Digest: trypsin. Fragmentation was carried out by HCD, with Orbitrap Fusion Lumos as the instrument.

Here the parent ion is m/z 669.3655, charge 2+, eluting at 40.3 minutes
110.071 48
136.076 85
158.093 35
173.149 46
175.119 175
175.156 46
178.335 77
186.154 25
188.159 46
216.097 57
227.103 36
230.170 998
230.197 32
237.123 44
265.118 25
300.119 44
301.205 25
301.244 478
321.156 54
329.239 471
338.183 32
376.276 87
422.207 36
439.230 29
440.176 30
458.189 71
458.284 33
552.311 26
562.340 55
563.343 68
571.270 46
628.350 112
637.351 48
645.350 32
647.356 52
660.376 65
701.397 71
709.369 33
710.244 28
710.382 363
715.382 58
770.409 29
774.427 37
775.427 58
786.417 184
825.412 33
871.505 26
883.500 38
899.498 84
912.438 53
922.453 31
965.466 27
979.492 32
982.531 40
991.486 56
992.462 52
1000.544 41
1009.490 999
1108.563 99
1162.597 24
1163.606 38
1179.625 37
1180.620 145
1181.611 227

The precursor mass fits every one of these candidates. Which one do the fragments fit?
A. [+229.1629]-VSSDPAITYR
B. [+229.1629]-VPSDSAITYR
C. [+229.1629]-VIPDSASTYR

The answer is B.

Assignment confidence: near certain, 99%
Peak labels: {"y1 +R": 175.119, "y2 +Y": 338.183, "y3 +T": 439.230, "y4 +I": 552.311, "y6 +SA": 710.382, "y7 +D": 825.412, "y8 +S": 912.438, "y9 +P": 1009.490, "b1 +[+229.1629]-V": 329.239, "b4 +PSD": 628.350, "b5 +S": 715.382, "b6 +A": 786.417, "b7 +I": 899.498, "b8 +T": 1000.544, "b9 +Y": 1163.606, "y1-NH3": 158.093, "y2-NH3": 321.156, "y3-NH3": 422.207, "y9-H2O": 991.486, "y9-NH3": 992.462, "b8-H2O": 982.531, "a1": 301.244, "a7": 871.505, "int TY-CO": 237.123, "int TY": 265.118, "int PSD": 300.119, "int PSDSA": 458.189, "int PSDSAI": 571.270, "imm(Y)": 136.076, "cleaved tag": 230.170}